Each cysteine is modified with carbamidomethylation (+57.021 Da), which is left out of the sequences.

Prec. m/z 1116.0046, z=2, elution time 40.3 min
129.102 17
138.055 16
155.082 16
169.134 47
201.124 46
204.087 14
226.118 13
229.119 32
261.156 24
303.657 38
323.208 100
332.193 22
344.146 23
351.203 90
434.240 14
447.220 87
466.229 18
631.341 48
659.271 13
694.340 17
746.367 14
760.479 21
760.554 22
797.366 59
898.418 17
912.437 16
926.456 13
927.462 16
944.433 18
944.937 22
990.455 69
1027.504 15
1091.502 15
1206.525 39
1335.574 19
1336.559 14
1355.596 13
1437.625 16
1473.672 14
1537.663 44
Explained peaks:
* 261.16 = y2+
* 332.19 = y3+
* 447.22 = y4+
* 631.34 = y6+
* 746.37 = y7+
* 990.46 = y9+
* 1091.50 = y10+
* 1206.53 = y11+
* 1335.57 = y12+
* 1537.66 = y14+
* 944.43 = y18++
* 229.12 = b2+
* 344.15 = b3+
* 694.34 = b7+
* 129.10 = y1-H2O+
* 926.46 = y9-CH4SO+
* 1027.50 = y10-CH4SO+
* 1473.67 = y14-CH4SO+
* 912.44 = y18-CH4SO++
* 201.12 = a2+
* 155.08 = internal PG
* 351.20 = internal PGPV
* 659.27 = internal PM(ox)DAID
* 944.94 = y18++ 13C
First choice: DLDPGPVTTEDTPM(ox)DAIDANK (confidence 0.99)
Calculated mass: 2229.9947 Da; Precursor mass error: -0.0 ppm; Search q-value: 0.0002; Protein match: Transport and Golgi organization protein 1 homolog (MIA3, Q5JRA6); Measured neutral mass: 2229.995 Da; Residues whose order the peaks leave open: D1-L2, P4-V7, P13-M14, A16-I17, N20-K21

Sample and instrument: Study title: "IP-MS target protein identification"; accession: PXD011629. The proteins were cleaved with trypsin. Peptides were fragmented with HCD.